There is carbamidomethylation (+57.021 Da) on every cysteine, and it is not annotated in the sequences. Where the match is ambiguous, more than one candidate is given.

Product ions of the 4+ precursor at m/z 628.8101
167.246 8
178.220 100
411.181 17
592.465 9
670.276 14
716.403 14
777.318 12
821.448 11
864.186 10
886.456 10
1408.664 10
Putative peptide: HCIMQANAEYHQSILAK(gg)QQK, low, 55%
Ions assigned: 411.181 -> b(3), 670.276 -> b(5), 716.403 -> y(5), 777.318 -> b(13)-NH3^2+, 886.456 -> y(14)^2+

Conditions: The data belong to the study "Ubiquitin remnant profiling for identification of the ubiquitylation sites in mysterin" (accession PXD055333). The sample derives from Homo sapiens. Sample details: strain: HEK293T; material: cells; genotype: mysterin wild type overexpression; extract: K-ε-GG ubiquitin remnant peptide enrichment. Cleaved with trypsin. Instrument used: Orbitrap Fusion Lumos. Fragmentation used: HCD.